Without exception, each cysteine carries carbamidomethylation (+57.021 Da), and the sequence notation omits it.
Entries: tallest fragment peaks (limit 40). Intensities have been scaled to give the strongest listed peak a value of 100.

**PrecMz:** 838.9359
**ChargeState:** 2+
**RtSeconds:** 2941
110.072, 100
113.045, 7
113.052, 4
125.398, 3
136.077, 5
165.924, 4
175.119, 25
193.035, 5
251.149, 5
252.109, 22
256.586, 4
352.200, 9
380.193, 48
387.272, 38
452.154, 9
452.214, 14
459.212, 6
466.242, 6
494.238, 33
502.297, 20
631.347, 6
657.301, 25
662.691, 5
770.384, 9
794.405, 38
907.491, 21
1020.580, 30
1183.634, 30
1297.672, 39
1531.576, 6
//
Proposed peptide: (+42.01)-SLHNYLLYEDVLR
Conf.: very strong
Modified residues: acetylation on the N-terminus; Chemical formula: C77H117N19O23; Calculated monoisotopic mass: 1675.8570 Da; Precursor mass error: +0.2 ppm; Measured neutral mass: 1675.857 Da
Fragment ions:
imm. H 110.072
imm. Y 136.077
y1 175.119
internal LH 251.149
internal HN 252.109
a3 352.200
b3 380.193
y3 387.272
a4 466.242
b4 494.238
y4 502.297
y5 631.347
b5 657.301
b6 770.384
y6 794.405
y7 907.491
y8 1020.580
y9 1183.634
y10 1297.672

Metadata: Taxon: Homo sapiens. The sample was digested using trypsin. These are HCD spectra.